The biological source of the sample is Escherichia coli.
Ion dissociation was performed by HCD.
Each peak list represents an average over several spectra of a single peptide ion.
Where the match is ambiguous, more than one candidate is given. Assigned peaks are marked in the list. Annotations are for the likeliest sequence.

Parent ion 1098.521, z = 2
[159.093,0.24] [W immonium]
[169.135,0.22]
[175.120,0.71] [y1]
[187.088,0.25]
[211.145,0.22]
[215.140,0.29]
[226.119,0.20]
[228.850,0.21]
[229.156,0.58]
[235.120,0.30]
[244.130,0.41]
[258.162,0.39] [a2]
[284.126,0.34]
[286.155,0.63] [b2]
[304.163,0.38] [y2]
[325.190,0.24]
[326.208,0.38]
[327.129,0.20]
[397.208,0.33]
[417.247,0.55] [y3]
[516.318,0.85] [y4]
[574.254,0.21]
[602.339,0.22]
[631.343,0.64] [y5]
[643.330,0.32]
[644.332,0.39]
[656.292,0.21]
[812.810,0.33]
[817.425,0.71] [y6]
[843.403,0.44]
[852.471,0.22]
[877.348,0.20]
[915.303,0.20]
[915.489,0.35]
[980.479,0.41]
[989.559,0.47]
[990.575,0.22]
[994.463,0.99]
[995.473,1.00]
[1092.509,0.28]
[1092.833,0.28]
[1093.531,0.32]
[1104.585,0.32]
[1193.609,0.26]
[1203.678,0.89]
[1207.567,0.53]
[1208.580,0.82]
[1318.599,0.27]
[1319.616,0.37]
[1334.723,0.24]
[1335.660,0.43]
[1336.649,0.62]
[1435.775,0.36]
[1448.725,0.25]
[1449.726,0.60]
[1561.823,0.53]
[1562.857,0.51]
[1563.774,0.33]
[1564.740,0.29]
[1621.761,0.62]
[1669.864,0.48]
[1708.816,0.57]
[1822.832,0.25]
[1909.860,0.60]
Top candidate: VWSNSGDLQNVY(ox)WDVLER
How sure: 90%
Modifications: oxidation on Y12 | Molecular formula: C98H142N26O32 | Explained intensity: 19% | Cleavages seen: 7 of 17 | Protein: Small-conductance mechanosensitive channel (mscS, P0C0S1) | Protein's organism: Escherichia coli | Residues whose order the peaks leave open: V1-W2, S3-Y12